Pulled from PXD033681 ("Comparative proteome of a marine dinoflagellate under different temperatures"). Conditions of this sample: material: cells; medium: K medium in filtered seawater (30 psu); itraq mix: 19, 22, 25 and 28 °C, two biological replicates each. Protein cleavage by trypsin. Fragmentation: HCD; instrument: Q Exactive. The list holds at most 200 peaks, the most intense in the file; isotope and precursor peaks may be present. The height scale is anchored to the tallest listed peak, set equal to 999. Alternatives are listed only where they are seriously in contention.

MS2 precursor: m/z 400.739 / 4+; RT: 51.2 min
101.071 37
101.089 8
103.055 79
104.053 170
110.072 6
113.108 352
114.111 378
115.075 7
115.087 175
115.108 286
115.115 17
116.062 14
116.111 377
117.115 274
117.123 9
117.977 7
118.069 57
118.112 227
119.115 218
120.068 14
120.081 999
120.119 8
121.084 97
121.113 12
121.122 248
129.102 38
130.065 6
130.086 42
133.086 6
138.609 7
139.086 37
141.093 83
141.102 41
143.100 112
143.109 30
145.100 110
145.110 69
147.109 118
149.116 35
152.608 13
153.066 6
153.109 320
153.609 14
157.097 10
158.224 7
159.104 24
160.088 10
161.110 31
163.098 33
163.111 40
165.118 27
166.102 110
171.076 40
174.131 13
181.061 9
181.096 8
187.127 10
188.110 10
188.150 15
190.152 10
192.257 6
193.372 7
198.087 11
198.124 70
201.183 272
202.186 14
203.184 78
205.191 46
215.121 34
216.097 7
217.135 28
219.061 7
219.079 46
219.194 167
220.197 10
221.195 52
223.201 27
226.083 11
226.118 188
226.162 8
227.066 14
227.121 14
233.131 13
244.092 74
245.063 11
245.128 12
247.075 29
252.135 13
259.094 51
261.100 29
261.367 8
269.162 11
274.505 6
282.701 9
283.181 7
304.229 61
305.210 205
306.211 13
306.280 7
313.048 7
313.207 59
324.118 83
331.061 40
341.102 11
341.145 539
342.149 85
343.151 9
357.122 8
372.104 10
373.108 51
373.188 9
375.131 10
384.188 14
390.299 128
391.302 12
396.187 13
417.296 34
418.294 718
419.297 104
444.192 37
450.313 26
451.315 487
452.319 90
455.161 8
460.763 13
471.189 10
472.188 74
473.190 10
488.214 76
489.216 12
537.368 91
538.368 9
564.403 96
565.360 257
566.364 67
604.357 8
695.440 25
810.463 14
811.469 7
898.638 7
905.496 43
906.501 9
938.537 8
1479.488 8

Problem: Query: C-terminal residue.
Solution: K, that is, lysine.

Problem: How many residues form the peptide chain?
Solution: Peptide length = 8 residues.

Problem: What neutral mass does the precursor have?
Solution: 1598.927 Da, i.e. (m/z − 1.00728) × 4.

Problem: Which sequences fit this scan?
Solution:
- [+304.2054]-IFPQDMLK[+304.2054] (99%)

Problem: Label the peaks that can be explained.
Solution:
451.32 y1
226.16 y1 2+
564.40 y2
282.70 y2 2+
695.44 y3
810.46 y4
938.54 y5
418.29 b1
565.36 b2
905.50 b5
460.76 y5-H2O 2+
390.30 a1
537.37 a2
341.15 int PQD
375.13 int QDM
488.21 int FPQD
101.07 imm(Q)
104.05 imm(M)
305.21 cleaved tag
113.11 reporter ion
114.11 reporter ion
115.11 reporter ion
115.12 reporter ion
116.11 reporter ion
117.12 reporter ion
118.11 reporter ion
119.12 reporter ion
120.12 reporter ion
121.11 reporter ion
121.12 reporter ion
306.21 cleaved tag isotope
342.15 int PQD isotope
343.15 int PQD 2nd isotope
391.30 a1 isotope
419.30 b1 isotope
452.32 y1 isotope
489.22 int FPQD isotope
538.37 a2 isotope
566.36 b2 isotope
811.47 y4 isotope
906.50 b5 isotope

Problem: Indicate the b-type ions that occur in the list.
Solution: b1, b2 and b5.

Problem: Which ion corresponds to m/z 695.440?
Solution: The ion at m/z 695.440 is y3, corresponding to the last 3 residues (MLK), charge 1+.